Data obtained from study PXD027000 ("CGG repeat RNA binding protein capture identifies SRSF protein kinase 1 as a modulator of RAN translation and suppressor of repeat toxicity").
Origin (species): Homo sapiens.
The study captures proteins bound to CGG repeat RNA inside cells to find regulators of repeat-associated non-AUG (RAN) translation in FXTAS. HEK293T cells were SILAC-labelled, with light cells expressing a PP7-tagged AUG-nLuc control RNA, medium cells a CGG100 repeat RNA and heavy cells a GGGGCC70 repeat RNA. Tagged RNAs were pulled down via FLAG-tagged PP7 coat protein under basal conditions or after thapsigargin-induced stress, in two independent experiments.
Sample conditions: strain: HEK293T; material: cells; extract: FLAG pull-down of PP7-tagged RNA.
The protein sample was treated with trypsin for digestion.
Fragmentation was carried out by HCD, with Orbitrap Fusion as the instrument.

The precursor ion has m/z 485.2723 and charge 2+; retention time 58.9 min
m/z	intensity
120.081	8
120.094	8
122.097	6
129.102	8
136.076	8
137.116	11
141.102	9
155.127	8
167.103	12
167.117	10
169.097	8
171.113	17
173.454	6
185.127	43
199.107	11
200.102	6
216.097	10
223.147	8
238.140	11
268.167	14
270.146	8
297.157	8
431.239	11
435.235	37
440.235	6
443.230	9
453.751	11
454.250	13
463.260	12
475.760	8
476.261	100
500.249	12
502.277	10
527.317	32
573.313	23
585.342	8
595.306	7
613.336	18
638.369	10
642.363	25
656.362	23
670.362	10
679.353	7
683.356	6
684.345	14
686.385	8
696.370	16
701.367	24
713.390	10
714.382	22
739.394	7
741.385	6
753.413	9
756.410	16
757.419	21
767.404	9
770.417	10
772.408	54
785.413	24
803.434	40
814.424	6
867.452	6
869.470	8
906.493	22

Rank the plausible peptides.
R(+10)FEGLTAR(+10)
Confidence in the match: 99%

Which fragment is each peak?
imm(F)	120.081
y1-H2O	167.117
y1	185.127
b2-NH3	297.157
b3	443.230
precursor-H2O++	476.261
b4	500.249
y5	527.317
a5	585.342
b5	613.336
y6	656.362
a6	686.385
b6-H2O	696.370
b6	714.382
a7	757.419
b7-H2O	767.404
b7	785.413
y7	803.434

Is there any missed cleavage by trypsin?
There are none.